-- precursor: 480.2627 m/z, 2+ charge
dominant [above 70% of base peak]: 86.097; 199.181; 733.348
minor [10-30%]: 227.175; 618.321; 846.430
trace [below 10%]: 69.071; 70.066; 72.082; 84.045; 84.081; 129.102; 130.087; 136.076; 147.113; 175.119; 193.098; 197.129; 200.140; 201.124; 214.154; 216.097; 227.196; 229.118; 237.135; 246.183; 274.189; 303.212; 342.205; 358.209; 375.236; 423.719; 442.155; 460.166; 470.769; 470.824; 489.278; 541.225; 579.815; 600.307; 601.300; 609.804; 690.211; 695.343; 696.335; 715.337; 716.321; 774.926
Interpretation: LIDENTVR [firm, 99%]
Modified residues: none
Formula: C40H70N12O15
Theoretical neutral mass: 958.5084 Da
Precursor mass error: +2.6 ppm
Share of listed intensity explained: 88%
Bond coverage: 7 of 7
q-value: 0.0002
Protein: RNA polymerase-associated protein LEO1 (LEO1, P38439)
Protein positions: 211-218
Organism: Saccharomyces cerevisiae
Order taken from the database: none
Ion assignments: 72.082 is imm(V); 84.045 is imm(E-H2O); 86.097 is imm(L/I); 175.119 is y1; 199.181 is a2; 201.124 is int(TV); 216.097 is int(NT); 227.175 is b2; 229.118 is int(ID); 274.189 is y2; 342.205 is b3; 358.209 is y3-NH3; 375.236 is y3; 423.719 is y7++; 460.166 is int(DENT); 489.278 is y4; 600.307 is y5-H2O; 601.300 is y5-NH3; 618.321 is y5; 715.337 is y6-H2O; 716.321 is y6-NH3; 733.348 is y6; 846.430 is y7

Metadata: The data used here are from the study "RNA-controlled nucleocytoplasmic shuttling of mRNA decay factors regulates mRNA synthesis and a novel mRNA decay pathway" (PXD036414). Organism of origin: Saccharomyces cerevisiae. Conditions of this sample: treatment: anti-FLAG pull-down (bait Xrn1-FLAG); extract: SDS-PAGE in-gel tryptic digest. Protease used: trypsin. Fragment spectra were generated by HCD and measured on Q Exactive.